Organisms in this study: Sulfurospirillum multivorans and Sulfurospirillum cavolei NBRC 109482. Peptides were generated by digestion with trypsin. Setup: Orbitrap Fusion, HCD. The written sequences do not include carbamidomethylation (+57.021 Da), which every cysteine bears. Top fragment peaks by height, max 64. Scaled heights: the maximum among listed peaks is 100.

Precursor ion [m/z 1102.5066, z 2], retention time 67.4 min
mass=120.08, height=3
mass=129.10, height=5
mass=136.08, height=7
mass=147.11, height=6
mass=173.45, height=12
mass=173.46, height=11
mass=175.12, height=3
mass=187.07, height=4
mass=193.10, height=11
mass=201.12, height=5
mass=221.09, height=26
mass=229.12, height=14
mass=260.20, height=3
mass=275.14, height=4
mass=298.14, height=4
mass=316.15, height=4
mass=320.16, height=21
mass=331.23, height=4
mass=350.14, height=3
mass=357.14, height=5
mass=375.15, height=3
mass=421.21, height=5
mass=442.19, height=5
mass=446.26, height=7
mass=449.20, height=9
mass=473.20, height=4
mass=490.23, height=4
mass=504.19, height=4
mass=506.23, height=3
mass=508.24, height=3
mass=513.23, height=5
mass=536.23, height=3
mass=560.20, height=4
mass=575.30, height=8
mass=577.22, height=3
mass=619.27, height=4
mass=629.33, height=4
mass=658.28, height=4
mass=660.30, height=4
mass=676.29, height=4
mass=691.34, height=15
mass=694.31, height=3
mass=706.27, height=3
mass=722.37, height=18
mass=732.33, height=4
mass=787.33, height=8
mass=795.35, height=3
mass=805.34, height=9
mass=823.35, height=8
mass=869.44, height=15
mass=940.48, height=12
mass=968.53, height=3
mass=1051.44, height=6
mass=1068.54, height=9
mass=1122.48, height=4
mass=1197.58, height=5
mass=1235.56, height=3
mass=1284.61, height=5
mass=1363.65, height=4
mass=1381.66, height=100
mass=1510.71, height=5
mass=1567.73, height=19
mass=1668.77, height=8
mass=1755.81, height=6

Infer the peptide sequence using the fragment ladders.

The uncharged mass of the precursor at m/z 1102.5066 (2+) is 2202.999 Da.

y series, C-terminal residue first, counted from water plus a proton (19.018):
y1 147.11: +128.09 = K
y2 260.20: +113.09 = L/I
y3 331.23: +71.03 = A
y4 446.26: +115.03 = D
y5 575.30: +129.04 = E
y6 722.37: +147.07 = F
y7 869.44: +147.07 = F
y8 940.48: +71.04 = A
y9 1068.54: +128.06 = Q
y10 1197.58: +129.04 = E
y11 1284.61: +87.03 = S
y12 1381.66: +97.05 = P
y13 1510.71: +129.05 = E
y14 1567.73: +57.02 = G
y15 1668.77: +101.04 = T
y16 1755.81: +87.04 = S
Delta mass, final y ion to intact peptide (MH+): 448.20 = a gap, left open

b series read N-terminus first; origin at a proton (1.007):
b2 221.09: +220.08 = a mass that would fit G + Y
b3 320.16: +99.07 = V
b4 449.20: +129.04 = E
b5 536.23: +87.03 = S
b7 694.31: +158.08 = a mass that would fit A + S, or G + T
b8 823.35: +129.04 = E

The steps fix <220.08>VESTGEPSEQAFFEDALK, where a mass stands for residues that they leave open. L = Leu or Ile.

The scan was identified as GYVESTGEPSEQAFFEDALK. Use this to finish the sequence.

Gap 220.08 -> GY (220.085)
The whole peptide comes to 2202.996 Da, against 2202.999 measured.

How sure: near certain
Assignments:
147.11 y1
260.20 y2
331.23 y3
446.26 y4
575.30 y5
722.37 y6
869.44 y7
940.48 y8
1068.54 y9
1197.58 y10
1284.61 y11
1381.66 y12
691.34 y12 2+
1510.71 y13
1567.73 y14
1668.77 y15
1755.81 y16
221.09 b2
320.16 b3
449.20 b4
536.23 b5
694.31 b7
823.35 b8
129.10 y1-H2O
1363.65 y12-H2O
619.27 b6-H2O
676.29 b7-H2O
805.34 b8-H2O
193.10 a2
421.21 a4
508.24 a5
795.35 a8
187.07 GE internal
201.12 VE-CO internal
229.12 VE internal
298.14 VES-H2O internal
316.15 VES internal
375.15 ESTG internal
442.19 PSEQ internal
513.23 PSEQA internal
660.30 PSEQAF internal
120.08 imm F
136.08 imm Y